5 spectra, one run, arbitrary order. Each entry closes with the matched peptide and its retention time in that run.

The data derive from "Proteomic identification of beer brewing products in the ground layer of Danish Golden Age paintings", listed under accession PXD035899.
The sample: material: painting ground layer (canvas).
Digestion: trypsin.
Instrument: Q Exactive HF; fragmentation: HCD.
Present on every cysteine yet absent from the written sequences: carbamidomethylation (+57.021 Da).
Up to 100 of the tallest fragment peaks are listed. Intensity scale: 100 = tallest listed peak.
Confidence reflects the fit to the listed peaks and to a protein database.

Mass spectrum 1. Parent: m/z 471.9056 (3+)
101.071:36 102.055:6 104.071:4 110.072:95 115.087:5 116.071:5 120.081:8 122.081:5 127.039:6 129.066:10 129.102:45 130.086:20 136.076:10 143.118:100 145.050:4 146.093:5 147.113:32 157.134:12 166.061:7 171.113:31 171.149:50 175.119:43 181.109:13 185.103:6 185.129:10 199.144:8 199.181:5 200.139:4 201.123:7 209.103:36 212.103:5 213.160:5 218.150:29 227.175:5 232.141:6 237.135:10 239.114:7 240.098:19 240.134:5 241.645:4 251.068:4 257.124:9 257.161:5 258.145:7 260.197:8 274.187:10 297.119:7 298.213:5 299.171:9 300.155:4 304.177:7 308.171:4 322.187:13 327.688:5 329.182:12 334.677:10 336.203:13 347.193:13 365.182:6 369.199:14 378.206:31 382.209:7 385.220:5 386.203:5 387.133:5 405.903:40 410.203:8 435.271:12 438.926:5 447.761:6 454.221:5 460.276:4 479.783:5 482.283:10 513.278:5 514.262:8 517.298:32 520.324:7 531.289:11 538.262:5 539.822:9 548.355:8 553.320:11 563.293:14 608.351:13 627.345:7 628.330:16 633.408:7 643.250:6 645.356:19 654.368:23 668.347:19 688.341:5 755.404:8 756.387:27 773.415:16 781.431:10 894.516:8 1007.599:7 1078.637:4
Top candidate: QQM[Oxidation]ADAVTALHGR
Match confidence: almost certain, 99%
Ions assigned: [(101.071, "a1"), (110.072, "imm. H"), (175.119, "y1"), (185.103, "y3++"), (232.141, "y2"), (239.114, "b2-H2O"), (240.098, "b2-NH3"), (241.645, "y4++"), (257.124, "b2"), (308.171, "internal LHG"), (322.187, "internal ALH"), (327.688, "y6++"), (369.199, "y3"), (387.133, "b3-NH3"), (482.283, "y4"), (553.320, "y5"), (643.250, "b6-H2O"), (654.368, "y6")]
Apparently also in the isolation window: VVHAIILHQQQK (3+, m/z 471.95): y1 147.113, b2 199.144, b3 336.203, b5 520.324, y4 531.289, b6 633.408, y5 668.347, y6 781.431, y7 894.516, y8 1007.599, y9 1078.637
RT (min): 18.5

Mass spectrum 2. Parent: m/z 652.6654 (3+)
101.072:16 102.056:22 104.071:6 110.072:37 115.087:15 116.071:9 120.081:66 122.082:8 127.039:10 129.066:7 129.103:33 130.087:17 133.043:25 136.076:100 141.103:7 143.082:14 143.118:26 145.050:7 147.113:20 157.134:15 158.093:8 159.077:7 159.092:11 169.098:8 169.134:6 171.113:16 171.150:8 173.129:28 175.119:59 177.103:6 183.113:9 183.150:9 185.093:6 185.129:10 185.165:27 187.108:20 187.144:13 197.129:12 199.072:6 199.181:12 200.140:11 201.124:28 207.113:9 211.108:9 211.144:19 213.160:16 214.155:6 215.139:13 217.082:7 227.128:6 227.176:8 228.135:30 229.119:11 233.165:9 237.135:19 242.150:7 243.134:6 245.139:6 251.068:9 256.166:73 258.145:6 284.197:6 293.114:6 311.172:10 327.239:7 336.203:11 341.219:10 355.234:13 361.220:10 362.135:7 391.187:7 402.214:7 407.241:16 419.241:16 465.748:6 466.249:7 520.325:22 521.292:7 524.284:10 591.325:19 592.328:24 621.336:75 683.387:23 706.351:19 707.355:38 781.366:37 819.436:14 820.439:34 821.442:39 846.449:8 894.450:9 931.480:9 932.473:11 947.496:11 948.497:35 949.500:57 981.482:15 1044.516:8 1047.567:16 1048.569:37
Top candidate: VHVAIYYESLCPYSVR
Match confidence: almost certain, 99%
Ions assigned: [(102.056, "imm. E"), (110.072, "imm. H"), (133.043, "imm. C(cam)"), (136.076, "imm. Y"), (158.093, "y1-NH3"), (175.119, "y1"), (237.135, "b2"), (284.197, "internal VAI"), (311.172, "y5++"), (336.203, "b3"), (361.220, "y3"), (391.187, "y6++"), (407.241, "b4"), (520.325, "b5"), (524.284, "y4"), (621.336, "y5"), (683.387, "b6"), (781.366, "y6"), (846.449, "b7"), (894.450, "y7"), (981.482, "y8"), (1044.516, "b9-H2O")]
RT (min): 41.4

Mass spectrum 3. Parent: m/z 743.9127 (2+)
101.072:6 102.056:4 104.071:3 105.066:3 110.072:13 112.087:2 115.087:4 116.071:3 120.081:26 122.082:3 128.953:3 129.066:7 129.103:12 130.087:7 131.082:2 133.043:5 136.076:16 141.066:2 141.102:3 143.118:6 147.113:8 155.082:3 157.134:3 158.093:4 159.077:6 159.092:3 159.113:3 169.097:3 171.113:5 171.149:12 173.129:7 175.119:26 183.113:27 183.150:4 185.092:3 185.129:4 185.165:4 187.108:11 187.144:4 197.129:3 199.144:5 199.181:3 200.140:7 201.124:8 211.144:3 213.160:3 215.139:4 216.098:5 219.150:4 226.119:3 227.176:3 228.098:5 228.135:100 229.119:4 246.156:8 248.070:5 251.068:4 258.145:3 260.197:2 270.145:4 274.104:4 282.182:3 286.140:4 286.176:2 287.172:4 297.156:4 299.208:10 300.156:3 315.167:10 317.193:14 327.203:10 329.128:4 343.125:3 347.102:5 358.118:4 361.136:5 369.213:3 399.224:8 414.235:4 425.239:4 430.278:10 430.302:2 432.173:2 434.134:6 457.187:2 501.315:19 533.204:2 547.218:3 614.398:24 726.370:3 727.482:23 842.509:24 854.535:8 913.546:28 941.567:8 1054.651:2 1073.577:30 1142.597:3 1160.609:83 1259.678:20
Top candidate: GAVVSCADILALAAR
Match confidence: almost certain, 99%
Ions assigned: [(101.072, "a2"), (112.087, "imm. R-NH3"), (129.066, "b2"), (133.043, "imm. C(cam)"), (143.118, "internal AV-CO"), (157.134, "internal LA-CO"), (158.093, "y1-NH3"), (159.113, "internal VS-CO"), (169.097, "internal VS-H2O"), (171.113, "internal AV"), (171.149, "internal VV-CO"), (175.119, "y1"), (185.129, "internal LA"), (187.108, "internal VS"), (199.144, "internal VV"), (199.181, "internal IL-CO"), (200.140, "a3"), (201.124, "internal DI-CO"), (227.176, "internal IL"), (228.135, "b3"), (229.119, "internal DI"), (246.156, "y2"), (248.070, "internal SC"), (286.176, "internal VVS"), (299.208, "a4"), (300.156, "internal ADI"), (317.193, "y3"), (327.203, "b4"), (347.102, "internal CAD"), (414.235, "b5"), (430.278, "y4"), (434.134, "internal SCAD"), (501.315, "y5"), (614.398, "y6"), (727.482, "y7"), (842.509, "y8"), (913.546, "y9"), (1073.577, "y10"), (1142.597, "y11-H2O"), (1160.609, "y11"), (1259.678, "y12")]
RT (min): 49.1

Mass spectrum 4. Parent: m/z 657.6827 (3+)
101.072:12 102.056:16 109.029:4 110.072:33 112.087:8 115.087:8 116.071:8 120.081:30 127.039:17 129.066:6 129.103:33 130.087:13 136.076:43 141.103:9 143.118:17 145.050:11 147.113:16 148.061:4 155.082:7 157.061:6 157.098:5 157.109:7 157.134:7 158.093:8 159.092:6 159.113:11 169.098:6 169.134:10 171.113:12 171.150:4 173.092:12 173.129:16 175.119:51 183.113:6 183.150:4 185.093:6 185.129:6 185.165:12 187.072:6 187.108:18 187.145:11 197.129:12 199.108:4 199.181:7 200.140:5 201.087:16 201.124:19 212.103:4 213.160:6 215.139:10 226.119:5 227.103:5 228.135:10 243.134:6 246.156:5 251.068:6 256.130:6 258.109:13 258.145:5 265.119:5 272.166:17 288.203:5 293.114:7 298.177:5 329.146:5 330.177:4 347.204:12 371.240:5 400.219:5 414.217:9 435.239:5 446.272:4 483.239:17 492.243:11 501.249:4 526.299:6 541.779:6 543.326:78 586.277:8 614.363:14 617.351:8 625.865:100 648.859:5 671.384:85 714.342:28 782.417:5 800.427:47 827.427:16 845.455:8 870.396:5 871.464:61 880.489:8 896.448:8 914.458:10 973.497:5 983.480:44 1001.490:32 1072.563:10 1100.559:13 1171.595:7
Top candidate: AVREEELSSVAEGAPVTAR
Match confidence: almost certain, 99%
Ions assigned: [(101.072, "internal GA-CO"), (102.056, "imm. E"), (112.087, "imm. R-NH3"), (129.066, "internal GA"), (141.103, "internal AP-CO"), (143.118, "a2"), (155.082, "internal TA-H2O"), (157.109, "y1-H2O"), (158.093, "y1-NH3"), (159.113, "internal SV-CO"), (169.098, "internal AP"), (169.134, "internal PV-CO"), (171.113, "b2"), (173.092, "internal TA"), (173.129, "internal LS-CO"), (175.119, "y1"), (183.113, "internal LS-H2O"), (187.072, "internal EG"), (187.108, "internal SV"), (197.129, "internal PV"), (201.087, "internal AE"), (201.124, "internal LS"), (215.139, "internal EL-CO"), (226.119, "internal GAP"), (243.134, "internal EL"), (246.156, "y2"), (258.109, "internal AEG"), (258.145, "internal SVA"), (272.166, "y5++"), (298.177, "internal PVT"), (329.146, "internal AEGA"), (330.177, "y3-NH3"), (347.204, "y3"), (414.217, "b7++"), (446.272, "y4"), (492.243, "b9-H2O++"), (501.249, "b9++"), (526.299, "y5-NH3"), (541.779, "b10-H2O++"), (543.326, "y5"), (614.363, "y6"), (671.384, "y7"), (714.342, "b6"), (782.417, "y8-H2O"), (800.427, "y8"), (827.427, "b7"), (871.464, "y9"), (896.448, "b8-H2O"), (914.458, "b8"), (973.497, "a9"), (983.480, "b9-H2O"), (1001.490, "b9"), (1072.563, "a10"), (1100.559, "b10"), (1171.595, "b11")]
RT (min): 29.7

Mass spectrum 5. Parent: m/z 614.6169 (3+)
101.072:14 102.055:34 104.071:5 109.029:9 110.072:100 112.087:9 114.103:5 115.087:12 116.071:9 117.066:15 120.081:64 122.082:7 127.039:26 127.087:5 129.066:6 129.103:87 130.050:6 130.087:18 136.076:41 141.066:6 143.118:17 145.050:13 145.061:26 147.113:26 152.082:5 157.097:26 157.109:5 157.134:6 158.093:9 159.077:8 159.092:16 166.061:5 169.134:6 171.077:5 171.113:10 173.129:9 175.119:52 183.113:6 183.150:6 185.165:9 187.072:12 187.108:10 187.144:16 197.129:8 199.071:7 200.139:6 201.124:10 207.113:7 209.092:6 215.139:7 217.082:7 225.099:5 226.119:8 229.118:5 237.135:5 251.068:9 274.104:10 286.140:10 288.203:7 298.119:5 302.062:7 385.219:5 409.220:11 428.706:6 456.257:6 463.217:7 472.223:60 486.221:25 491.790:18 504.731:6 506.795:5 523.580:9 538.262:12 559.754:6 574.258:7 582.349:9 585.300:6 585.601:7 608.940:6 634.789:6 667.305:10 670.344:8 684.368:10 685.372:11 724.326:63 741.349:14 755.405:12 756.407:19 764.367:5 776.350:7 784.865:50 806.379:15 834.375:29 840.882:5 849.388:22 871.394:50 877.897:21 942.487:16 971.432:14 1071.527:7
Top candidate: SGESGRPYHFGEESFR
Match confidence: almost certain, 99%
Ions assigned: [(102.055, "imm. E"), (110.072, "imm. H"), (112.087, "imm. R-NH3"), (117.066, "a2"), (120.081, "imm. F"), (136.076, "imm. Y"), (145.061, "b2"), (157.109, "y1-H2O"), (158.093, "y1-NH3"), (159.077, "internal GE-CO"), (175.119, "y1"), (187.072, "internal GE"), (199.071, "internal ES-H2O"), (217.082, "internal ES"), (274.104, "b3"), (409.220, "y3"), (486.221, "b9++"), (504.731, "y8++"), (523.580, "y13+++"), (538.262, "y4"), (559.754, "b10++"), (574.258, "b6"), (585.601, "y15+++"), (608.940, "precursor-NH3+++"), (634.789, "y10++"), (667.305, "y5"), (724.326, "y6"), (741.349, "y12++"), (776.350, "y13-NH3++"), (784.865, "y13++"), (806.379, "a8"), (834.375, "b8"), (840.882, "y14-NH3++"), (849.388, "y14++"), (871.394, "y7"), (877.897, "y15++"), (971.432, "b9")]
RT (min): 25.0